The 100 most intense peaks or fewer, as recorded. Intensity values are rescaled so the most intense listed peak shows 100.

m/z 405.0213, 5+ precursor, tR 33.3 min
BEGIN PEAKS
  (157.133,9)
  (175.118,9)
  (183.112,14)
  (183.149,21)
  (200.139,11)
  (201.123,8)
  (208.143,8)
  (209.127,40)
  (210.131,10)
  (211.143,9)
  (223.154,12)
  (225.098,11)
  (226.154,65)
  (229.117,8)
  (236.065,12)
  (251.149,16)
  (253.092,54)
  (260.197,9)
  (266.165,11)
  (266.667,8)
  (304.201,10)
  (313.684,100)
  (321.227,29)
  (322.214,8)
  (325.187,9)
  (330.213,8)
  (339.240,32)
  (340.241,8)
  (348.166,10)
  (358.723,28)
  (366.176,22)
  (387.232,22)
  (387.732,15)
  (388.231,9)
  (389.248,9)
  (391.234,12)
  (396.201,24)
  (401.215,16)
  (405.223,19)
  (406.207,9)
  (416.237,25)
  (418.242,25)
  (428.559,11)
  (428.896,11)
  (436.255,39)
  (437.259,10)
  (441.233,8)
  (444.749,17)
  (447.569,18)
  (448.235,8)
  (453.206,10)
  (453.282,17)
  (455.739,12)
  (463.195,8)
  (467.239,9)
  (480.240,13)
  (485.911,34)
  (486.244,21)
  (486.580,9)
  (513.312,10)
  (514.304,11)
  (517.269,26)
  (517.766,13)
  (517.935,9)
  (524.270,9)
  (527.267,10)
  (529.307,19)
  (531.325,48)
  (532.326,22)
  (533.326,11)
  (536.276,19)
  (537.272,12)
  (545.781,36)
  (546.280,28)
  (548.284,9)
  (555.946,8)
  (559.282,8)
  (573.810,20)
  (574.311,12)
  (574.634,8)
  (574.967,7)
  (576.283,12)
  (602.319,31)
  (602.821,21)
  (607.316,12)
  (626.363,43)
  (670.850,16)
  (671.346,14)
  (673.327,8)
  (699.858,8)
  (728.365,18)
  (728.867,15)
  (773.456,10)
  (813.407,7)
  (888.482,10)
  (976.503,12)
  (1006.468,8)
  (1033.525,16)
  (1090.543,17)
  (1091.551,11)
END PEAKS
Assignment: KPLNIDHLSDDK[+114.0429]LRDK
Probability correct: 0.99
PTMs: a diglycine remnant of ubiquitin on K12
Formula: C86H145N27O29
Precursor mass error: -0.0 ppm
Share of listed intensity explained: 60%
Cleavages seen: 11 of 15
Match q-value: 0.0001
Source protein: Troponin T, fast skeletal muscle (Tnnt3, Q9QZ47)
Protein positions: 198-213
Organism: Mus musculus
Residues whose order the peaks leave open: K1-P2, S9-D10, R14-K16
Matched peaks: 226.15 -> b2 | 253.09 -> internal DH | 531.33 -> y4 | 209.13 -> b2-NH3 | 436.26 -> b4-NH3 | 545.78 -> y8++ | 485.91 -> y11+++ | 339.24 -> b3 | 602.32 -> y9++ | 321.23 -> b3-H2O | 546.28 -> y8++ iso1 | 418.24 -> y3 | 387.23 -> y5++ | 366.18 -> internal IDH | 532.33 -> y4 iso1 | 486.24 -> y11+++ iso1 | 602.82 -> y9++ iso1 | 183.15 -> internal PL-CO | 728.37 -> y11++ | 447.57 -> y10+++ | 453.28 -> b4 | 1090.54 -> y8 | 444.75 -> y6++ | 670.85 -> y10++ | 251.15 -> internal HL | 401.22 -> y3-NH3 | 728.87 -> y11++ iso1 | 387.73 -> y5++ iso1 | 183.11 -> internal LS-H2O | 671.35 -> y10++ iso1 | 537.27 -> y8-NH3++ | 223.15 -> internal HL-CO | 225.10 -> internal DH-CO | 533.33 -> y4 iso2 | 1091.55 -> y8 iso1 | 514.30 -> y4-NH3 | 266.17 -> y4++ | 888.48 -> y6 | 453.21 -> internal DHLS | 513.31 -> y4-H2O | 210.13 -> b2-NH3 iso1 | 773.46 -> y5 | 437.26 -> b4-NH3 iso1 | 486.58 -> y11+++ iso2 | 388.23 -> y5++ iso2 | 325.19 -> internal PLN | 211.14 -> internal PL | 229.12 -> internal ID | 340.24 -> b3 iso1 | 201.12 -> internal LS | 266.67 -> y4++ iso1 | 208.14 -> b2-H2O | 322.21 -> b3-NH3

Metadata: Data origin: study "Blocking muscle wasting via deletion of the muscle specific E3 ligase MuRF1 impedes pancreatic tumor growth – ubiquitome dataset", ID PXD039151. Species of origin: Mus musculus. The sample was digested using trypsin. Instrument and fragmentation method: Orbitrap Fusion Lumos, HCD.